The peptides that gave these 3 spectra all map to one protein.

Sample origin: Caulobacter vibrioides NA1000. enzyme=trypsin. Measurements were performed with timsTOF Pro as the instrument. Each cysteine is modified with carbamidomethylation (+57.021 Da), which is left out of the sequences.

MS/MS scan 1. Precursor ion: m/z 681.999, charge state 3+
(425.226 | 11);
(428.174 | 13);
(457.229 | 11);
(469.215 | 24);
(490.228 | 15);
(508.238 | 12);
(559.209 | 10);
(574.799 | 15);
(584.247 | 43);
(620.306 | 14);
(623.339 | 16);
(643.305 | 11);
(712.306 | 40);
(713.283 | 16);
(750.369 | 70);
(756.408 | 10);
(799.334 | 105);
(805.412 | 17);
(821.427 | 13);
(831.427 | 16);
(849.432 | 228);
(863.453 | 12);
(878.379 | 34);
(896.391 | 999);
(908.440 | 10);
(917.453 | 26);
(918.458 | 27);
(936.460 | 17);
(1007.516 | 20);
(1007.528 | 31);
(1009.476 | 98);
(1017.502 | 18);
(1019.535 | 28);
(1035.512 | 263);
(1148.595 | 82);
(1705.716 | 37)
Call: KTYDLEVWLPSQDMYR 99%
Annotated peaks: 425.226 (b7++), 428.174 (PSQD internal), 457.229 (DLEV internal), 469.215 (y3), 490.228 (b4-H2O), 508.238 (b4), 574.799 (b9++), 584.247 (y4), 712.306 (y5), 750.369 (b6), 799.334 (y6), 831.427 (b7-H2O), 849.432 (b7), 878.379 (y7-H2O), 896.391 (y7), 1007.516 (a8), 1009.476 (y8), 1017.502 (b8-H2O), 1035.512 (b8), 1148.595 (b9)

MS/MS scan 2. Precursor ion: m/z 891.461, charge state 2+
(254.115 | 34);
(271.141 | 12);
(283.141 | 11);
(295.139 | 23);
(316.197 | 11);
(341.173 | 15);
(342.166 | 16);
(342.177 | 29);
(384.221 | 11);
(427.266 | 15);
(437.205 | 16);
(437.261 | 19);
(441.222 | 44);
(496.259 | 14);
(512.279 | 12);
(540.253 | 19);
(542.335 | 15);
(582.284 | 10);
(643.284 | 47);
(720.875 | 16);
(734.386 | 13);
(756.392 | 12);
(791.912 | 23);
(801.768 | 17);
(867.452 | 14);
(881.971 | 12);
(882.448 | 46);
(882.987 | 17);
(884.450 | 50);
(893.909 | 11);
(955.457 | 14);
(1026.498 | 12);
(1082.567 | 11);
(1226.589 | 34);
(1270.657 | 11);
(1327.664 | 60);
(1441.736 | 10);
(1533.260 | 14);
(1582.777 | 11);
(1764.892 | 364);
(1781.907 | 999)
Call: QAAAIGSALDKLSDEHR 99%
Annotated peaks: 254.115 (b3-NH3), 271.141 (b3), 342.177 (b4), 441.222 (y3), 512.279 (b6), 582.284 (b7-NH3), 643.284 (y5), 720.875 (y13++), 756.392 (y14++), 791.912 (y15++), 882.448 (parent-H2O++), 884.450 (y7), 1270.657 (y11), 1327.664 (y12), 1781.907 (parent)

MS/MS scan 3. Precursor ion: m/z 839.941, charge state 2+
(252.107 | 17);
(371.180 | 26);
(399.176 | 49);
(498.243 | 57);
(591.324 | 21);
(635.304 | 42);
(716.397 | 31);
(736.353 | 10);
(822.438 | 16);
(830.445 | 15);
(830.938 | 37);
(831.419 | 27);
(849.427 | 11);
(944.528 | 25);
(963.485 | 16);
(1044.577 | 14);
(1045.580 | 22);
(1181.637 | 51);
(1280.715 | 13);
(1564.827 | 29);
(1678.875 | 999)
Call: GGHFVHTLNGSGLAVGR 99%
Annotated peaks: 252.107 (b3), 371.180 (a4), 399.176 (b4), 498.243 (b5), 591.324 (y12++), 635.304 (b6), 716.397 (y8), 736.353 (b7), 830.445 (y9), 830.938 (parent-H2O++), 831.419 (parent-NH3++), 849.427 (b8), 963.485 (b9), 1044.577 (y11), 1181.637 (y12), 1280.715 (y13), 1564.827 (y15), 1678.875 (parent)

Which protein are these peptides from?
Serine--tRNA ligase (serS, B8GX53).

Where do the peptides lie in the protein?
QAAAIGSALDKLSDEHR (241-257), KTYDLEVWLPSQDMYR (388-403), GGHFVHTLNGSGLAVGR (430-446).

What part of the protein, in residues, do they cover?
10% (50 of 482 residues).